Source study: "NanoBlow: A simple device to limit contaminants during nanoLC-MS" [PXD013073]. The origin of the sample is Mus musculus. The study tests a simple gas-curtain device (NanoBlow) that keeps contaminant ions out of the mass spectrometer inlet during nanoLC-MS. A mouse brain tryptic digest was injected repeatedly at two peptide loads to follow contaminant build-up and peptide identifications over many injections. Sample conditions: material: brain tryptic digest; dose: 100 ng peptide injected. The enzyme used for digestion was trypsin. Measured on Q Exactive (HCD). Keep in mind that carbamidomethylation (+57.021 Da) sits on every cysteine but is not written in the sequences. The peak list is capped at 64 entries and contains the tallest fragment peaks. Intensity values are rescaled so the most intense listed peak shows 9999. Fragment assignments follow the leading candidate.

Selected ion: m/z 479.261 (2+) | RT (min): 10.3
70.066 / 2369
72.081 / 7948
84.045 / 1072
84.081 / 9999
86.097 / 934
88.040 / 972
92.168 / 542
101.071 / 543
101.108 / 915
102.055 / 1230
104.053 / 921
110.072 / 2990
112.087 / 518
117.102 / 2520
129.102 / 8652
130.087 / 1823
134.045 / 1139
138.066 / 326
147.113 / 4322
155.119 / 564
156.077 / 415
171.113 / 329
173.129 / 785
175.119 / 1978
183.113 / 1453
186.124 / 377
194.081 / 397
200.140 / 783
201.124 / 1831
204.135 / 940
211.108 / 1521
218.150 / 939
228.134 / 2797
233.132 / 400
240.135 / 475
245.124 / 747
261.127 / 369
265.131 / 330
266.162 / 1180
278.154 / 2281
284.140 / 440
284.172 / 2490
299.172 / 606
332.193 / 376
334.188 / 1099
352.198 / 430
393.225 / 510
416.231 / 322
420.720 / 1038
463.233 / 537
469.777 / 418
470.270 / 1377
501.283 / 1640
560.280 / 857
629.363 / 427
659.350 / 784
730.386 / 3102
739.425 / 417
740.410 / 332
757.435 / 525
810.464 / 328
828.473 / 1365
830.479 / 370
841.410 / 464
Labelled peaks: 72.081 [V immonium], 84.045 [Q-NH3 immonium], 84.081 [K-NH3 immonium], 101.071 [Q immonium], 101.108 [K immonium], 129.102 [y1-H2O], 130.087 [y1-NH3], 147.113 [y1], 186.124 [y2-H2O], 200.140 [a2], 204.135 [y2], 211.108 [b2-NH3], 228.134 [b2], 299.172 [b3], 332.193 [y3], 560.280 [y5], 659.350 [y6], 730.386 [y7], 841.410 [y8-NH3]
Best match: VQAVNNQGK
Chance of being right: 0.99
Mods: none; Calculated mass: 956.5039 Da; Bonds covered: 6 of 8; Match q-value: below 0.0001; From protein: Neural cell adhesion molecule L1 (L1cam, P11627); Location: 787-795; Protein's organism: Mus musculus